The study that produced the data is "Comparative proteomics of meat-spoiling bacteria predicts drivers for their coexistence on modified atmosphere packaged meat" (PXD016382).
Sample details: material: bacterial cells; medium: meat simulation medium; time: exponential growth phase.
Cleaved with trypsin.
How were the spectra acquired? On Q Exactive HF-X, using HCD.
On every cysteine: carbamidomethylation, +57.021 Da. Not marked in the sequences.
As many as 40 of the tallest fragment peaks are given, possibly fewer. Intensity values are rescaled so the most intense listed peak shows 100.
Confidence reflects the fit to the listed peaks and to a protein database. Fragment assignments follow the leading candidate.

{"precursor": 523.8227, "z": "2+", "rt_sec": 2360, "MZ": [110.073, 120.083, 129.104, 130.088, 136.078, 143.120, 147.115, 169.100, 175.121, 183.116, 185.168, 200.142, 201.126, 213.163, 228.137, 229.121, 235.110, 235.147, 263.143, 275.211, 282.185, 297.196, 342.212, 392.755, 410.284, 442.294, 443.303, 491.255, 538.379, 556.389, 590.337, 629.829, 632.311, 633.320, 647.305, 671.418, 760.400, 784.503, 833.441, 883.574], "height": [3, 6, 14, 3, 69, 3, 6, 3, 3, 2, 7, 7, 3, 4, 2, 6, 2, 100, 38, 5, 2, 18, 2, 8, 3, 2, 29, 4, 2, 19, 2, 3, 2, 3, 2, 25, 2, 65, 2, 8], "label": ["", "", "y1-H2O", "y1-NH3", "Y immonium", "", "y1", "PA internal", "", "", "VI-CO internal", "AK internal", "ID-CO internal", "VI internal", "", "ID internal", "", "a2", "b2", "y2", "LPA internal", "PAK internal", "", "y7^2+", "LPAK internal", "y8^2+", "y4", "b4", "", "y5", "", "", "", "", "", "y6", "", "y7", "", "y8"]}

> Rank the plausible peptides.
YVIDLPAKK [0.99]

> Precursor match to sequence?
theoretical_mz=523.8159; error=+13.0 ppm.

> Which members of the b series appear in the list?
b2 and b4.

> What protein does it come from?
Pyrimidine-nucleoside phosphorylase (RAK27_09365, A0AAW9JZE4, Carnobacterium maltaromaticum), residues 334 to 342.